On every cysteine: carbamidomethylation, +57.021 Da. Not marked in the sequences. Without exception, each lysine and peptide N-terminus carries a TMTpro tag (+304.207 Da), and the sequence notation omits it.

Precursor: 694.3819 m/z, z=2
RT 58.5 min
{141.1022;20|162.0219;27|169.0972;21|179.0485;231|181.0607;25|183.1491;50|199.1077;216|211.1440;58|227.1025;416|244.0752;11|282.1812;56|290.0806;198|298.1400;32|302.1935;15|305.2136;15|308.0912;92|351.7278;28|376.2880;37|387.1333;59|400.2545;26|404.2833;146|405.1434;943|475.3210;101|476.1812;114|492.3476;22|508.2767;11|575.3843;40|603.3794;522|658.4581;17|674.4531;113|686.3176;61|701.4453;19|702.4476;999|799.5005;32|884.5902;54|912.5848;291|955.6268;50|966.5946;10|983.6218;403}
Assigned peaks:
702.4476	b4
405.1434	y3
603.3794	b3
227.1025	internal-PE
983.6218	b7
912.5848	b6
179.0485	y1
199.1077	internal-PE-CO
290.0806	y2-H2O
404.2833	b1
476.1812	y4
674.4531	a4
475.3210	b2
308.0912	y2
686.3176	y6
387.1333	y3-H2O
211.1440	internal-PL
282.1812	internal-PLA
884.5902	a6
183.1491	internal-PL-CO
955.6268	a7
575.3843	a3
376.2880	a1
799.5005	b5
298.1400	internal-APE
169.0972	internal-AP
141.1022	internal-AP-CO
305.2136	whole tag
508.2767	internal-PLAPE
966.5946	b7-NH3
Rank 1: VAQVPLAPEC - very high, 99%
Mods: only the fixed ones
Molecular formula: C55[13C]7H103N13[15N]2O18S
Theoretical neutral mass: 1386.7502 Da
Error: -0.7 ppm
From protein: Glypican-1 (Gpc1, Q9QZF2)
Protein's organism: Mus musculus
Observed mass: 1386.749 Da

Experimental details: Organism(s): Mus musculus. Sample conditions: extract: streptavidin-enriched biotinylated proteins; fraction: fraction 4. Protein cleavage by trypsin. Fragmentation | HCD.